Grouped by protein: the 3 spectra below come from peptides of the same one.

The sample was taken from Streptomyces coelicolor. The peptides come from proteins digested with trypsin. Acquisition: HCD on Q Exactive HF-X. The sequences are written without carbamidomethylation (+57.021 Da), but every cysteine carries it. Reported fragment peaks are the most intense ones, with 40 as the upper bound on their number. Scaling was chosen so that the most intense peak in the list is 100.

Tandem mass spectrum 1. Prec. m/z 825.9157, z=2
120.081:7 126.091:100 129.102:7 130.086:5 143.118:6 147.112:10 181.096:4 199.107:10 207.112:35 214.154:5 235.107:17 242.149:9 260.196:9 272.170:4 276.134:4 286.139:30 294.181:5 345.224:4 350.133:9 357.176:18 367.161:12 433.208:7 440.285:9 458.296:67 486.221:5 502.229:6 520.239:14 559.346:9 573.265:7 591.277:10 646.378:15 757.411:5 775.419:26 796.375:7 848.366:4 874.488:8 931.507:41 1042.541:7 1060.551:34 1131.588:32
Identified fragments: 120.08 immonium F, 126.09 immonium K(ac)-NH3, 129.10 y1-H2O+, 130.09 y1-NH3+, 143.12 immonium K(ac), 147.11 y1+, 181.10 TP-H2O internal, 199.11 TP internal, 207.11 a2+, 214.15 K(ac)A-CO internal, 235.11 b2+, 242.15 K(ac)A internal, 260.20 y2+, 286.14 DK(ac) internal, 350.13 b3+, 357.18 DK(ac)A internal, 433.21 FDK(ac) internal, 440.29 y4-H2O+, 458.30 y4+, 486.22 DK(ac)AE internal, 502.23 b4-H2O+, 520.24 b4+, 559.35 y5+, 573.27 b5-H2O+, 591.28 b5+, 646.38 y6+, 757.41 y7-H2O+, 775.42 y7+, 874.49 y8+, 931.51 y9+, 1042.54 y10-H2O+, 1060.55 y10+, 1131.59 y11+
Sequences that fit:
1. SFDK(ac)AEGVESTPTIK, probability 99%

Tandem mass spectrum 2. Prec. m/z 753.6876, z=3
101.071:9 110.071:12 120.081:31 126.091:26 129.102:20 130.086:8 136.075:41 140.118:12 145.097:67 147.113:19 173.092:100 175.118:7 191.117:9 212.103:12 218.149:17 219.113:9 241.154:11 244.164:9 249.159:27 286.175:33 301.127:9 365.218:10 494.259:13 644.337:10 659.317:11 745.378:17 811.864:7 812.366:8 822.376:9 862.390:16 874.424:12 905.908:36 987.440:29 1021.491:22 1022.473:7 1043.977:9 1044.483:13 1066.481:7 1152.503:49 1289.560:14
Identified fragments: 110.07 immonium H, 120.08 immonium F, 126.09 immonium K(ac)-NH3, 129.10 y1-H2O+, 130.09 y1-NH3+, 136.08 immonium Y, 145.10 a2+, 147.11 y1+, 173.09 b2+, 191.12 FA-CO internal, 218.15 y2+, 219.11 FA internal, 286.18 b3+, 301.13 YH internal, 365.22 y3+, 494.26 y4+, 811.86 y13++, 812.37 y13++ isotope, 862.39 y14++, 905.91 y15++, 987.44 y16++, 1043.98 y17++, 1044.48 y17++ isotope, 1152.50 y10+, 1289.56 y11+
Sequences that fit:
1. TALYSTK(ac)YHPEESTDEFAK, probability 99%

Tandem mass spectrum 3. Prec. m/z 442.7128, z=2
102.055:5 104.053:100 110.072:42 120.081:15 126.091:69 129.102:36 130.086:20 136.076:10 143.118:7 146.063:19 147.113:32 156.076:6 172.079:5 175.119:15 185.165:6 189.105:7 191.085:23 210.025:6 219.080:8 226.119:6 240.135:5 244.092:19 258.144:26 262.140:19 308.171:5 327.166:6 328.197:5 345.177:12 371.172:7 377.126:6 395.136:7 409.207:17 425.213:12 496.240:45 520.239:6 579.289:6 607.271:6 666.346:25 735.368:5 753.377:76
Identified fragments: 104.05 immonium M, 120.08 immonium F, 126.09 immonium K(ac)-NH3, 129.10 y1-H2O+, 130.09 y1-NH3+, 143.12 immonium K(ac), 147.11 y1+, 191.09 a2+, 219.08 b2+, 240.14 SK(ac)-H2O internal, 258.14 SK(ac) internal, 262.14 y2+, 327.17 SK(ac)S-H2O internal, 345.18 SK(ac)S internal, 371.17 b3-H2O+, 409.21 y3+, 496.24 y4+, 520.24 K(ac)SFD internal, 666.35 y5+, 735.37 y6-H2O+, 753.38 y6+
Sequences that fit:
1. MSK(ac)SFDK, probability 99%

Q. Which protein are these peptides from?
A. Membrane protein (SCO2067, Q9S2S3).

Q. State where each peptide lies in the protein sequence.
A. TALYSTKYHPEESTDEFAK (169-187), MSKSFDK (223-229), SFDKAEGVESTPTIK (226-240).

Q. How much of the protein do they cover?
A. In residues: 37 of 266, or 14%.